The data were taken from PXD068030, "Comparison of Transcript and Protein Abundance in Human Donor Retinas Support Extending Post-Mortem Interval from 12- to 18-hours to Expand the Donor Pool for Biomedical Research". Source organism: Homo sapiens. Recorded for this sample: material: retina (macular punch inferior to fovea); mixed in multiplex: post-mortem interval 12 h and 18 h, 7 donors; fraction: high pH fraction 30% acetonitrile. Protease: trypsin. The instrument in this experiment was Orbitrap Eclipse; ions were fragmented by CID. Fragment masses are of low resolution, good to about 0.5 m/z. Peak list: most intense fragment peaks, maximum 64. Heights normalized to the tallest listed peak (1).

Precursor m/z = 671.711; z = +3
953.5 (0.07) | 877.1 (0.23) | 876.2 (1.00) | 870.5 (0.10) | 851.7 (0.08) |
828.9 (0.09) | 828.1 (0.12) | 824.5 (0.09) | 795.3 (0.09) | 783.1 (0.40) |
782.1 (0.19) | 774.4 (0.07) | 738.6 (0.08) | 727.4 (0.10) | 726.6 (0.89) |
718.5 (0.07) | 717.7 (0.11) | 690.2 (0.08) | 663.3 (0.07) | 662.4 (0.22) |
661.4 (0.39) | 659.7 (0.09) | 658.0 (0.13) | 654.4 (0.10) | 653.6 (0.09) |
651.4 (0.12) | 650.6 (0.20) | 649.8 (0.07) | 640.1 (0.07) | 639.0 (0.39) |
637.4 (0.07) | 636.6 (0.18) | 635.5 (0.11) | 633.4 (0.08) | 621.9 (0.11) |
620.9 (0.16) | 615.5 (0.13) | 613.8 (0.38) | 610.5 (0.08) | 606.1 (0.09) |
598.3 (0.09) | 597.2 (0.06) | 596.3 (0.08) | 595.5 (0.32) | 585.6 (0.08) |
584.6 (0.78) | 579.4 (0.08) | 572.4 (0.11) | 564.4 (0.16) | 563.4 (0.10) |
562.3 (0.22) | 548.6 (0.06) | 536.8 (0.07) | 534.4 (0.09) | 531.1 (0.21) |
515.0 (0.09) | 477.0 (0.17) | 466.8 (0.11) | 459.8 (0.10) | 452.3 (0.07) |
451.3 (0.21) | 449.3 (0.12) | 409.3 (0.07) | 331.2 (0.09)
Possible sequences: {"YVWLVYEQDRPLK[TMTpro]": 0.99}
PTMs: a TMTpro tag on K13; Calculated monoisotopic mass: 2012.1056 Da; Cleavages seen: 8 of 12; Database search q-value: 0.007; Protein: Phosphatidylethanolamine-binding protein 1 (PEBP1, P30086); Residues whose order the peaks leave open: Y1-V2, V5-Y6, Q8-D9, R10-P11
Annotated peaks:
953.5 (0.07) = b7 | 877.1 (0.23) = unassigned | 876.2 (1.00) = y11++ | 870.5 (0.10) = unassigned | 851.7 (0.08) = unassigned |
828.9 (0.09) = unassigned | 828.1 (0.12) = unassigned | 824.5 (0.09) = b6 | 795.3 (0.09) = unassigned | 783.1 (0.40) = y10++ |
782.1 (0.19) = b12++ | 774.4 (0.07) = unassigned | 738.6 (0.08) = unassigned | 727.4 (0.10) = unassigned | 726.6 (0.89) = y9++ |
718.5 (0.07) = unassigned | 717.7 (0.11) = unassigned | 690.2 (0.08) = unassigned | 663.3 (0.07) = unassigned | 662.4 (0.22) = unassigned |
661.4 (0.39) = b5 or y3 | 659.7 (0.09) = unassigned | 658.0 (0.13) = unassigned | 654.4 (0.10) = unassigned | 653.6 (0.09) = unassigned |
651.4 (0.12) = unassigned | 650.6 (0.20) = unassigned | 649.8 (0.07) = unassigned | 640.1 (0.07) = unassigned | 639.0 (0.39) = unassigned |
637.4 (0.07) = unassigned | 636.6 (0.18) = unassigned | 635.5 (0.11) = unassigned | 633.4 (0.08) = a5 | 621.9 (0.11) = unassigned |
620.9 (0.16) = unassigned | 615.5 (0.13) = unassigned | 613.8 (0.38) = unassigned | 610.5 (0.08) = unassigned | 606.1 (0.09) = unassigned |
598.3 (0.09) = unassigned | 597.2 (0.06) = unassigned | 596.3 (0.08) = unassigned | 595.5 (0.32) = y7++ | 585.6 (0.08) = unassigned |
584.6 (0.78) = y11+++ | 579.4 (0.08) = unassigned | 572.4 (0.11) = unassigned | 564.4 (0.16) = y2 | 563.4 (0.10) = b4 isotope |
562.3 (0.22) = b4 | 548.6 (0.06) = unassigned | 536.8 (0.07) = unassigned | 534.4 (0.09) = a4 | 531.1 (0.21) = y6++ |
515.0 (0.09) = unassigned | 477.0 (0.17) = unassigned | 466.8 (0.11) = unassigned | 459.8 (0.10) = unassigned | 452.3 (0.07) = y1 isotope |
451.3 (0.21) = y1 | 449.3 (0.12) = b3 | 409.3 (0.07) = y4++ | 331.2 (0.09) = y3++ or b5++